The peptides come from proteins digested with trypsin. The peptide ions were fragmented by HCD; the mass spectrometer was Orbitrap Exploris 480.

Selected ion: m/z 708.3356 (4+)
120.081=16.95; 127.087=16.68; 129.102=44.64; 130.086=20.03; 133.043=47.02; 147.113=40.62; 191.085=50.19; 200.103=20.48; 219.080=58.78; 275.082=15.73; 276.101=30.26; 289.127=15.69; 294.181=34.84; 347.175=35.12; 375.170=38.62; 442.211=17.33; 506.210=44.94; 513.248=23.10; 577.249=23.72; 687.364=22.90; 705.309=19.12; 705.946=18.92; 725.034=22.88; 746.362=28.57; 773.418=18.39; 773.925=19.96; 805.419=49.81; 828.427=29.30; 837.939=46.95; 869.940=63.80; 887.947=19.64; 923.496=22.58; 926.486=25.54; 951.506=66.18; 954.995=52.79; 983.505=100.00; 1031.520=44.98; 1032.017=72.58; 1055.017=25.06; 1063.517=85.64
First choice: M[+15.9949]AGVMAQC[+57.0215]GGLEC[+57.0215]M[+15.9949]LNRLAGIRDFK [0.99]
Mods: oxidation on M1, carbamidomethylation on C8, carbamidomethylation on C13 and oxidation on M14
Elemental formula: C116H196N36O36S5
Theoretical neutral mass: 2829.3217 Da
Precursor mass error: -3.0 ppm
Observed mass: 2829.313 Da
Assigned peaks: y1+ +K (147.11) | y2+ +F (294.18) | y13++ (805.42) | y14++ +E (869.94) | y15++ +L (926.49) | y16++ +G (955.00) | y17++ +G (983.51) | y18++ +C[+57.0215] (1063.52) | b2+ +M[+15.9949]A (219.08) | b3+ +G (276.10) | b4+ +V (375.17) | b5+ +M (506.21) | b6+ +A (577.25) | b7+ +Q (705.31) | y1-H2O+ (129.10) | y1-NH3+ (130.09) | y13-CH4SO++ (773.42) | y14-CH4SO++ (837.94) | y17-CH4SO++ (951.51) | y18-CH4SO++ (1031.52) | b5-CH4SO+ (442.21) | b6-CH4SO+ (513.25) | a2+ (191.09) | a4+ (347.18) | int(AQ) (200.10) | int(C[+57.0215]GG) (275.08) | immonium F (120.08) | immonium C(cam) (133.04) | y13-CH4SO++ isotope (773.93) | y18-CH4SO++ isotope (1032.02)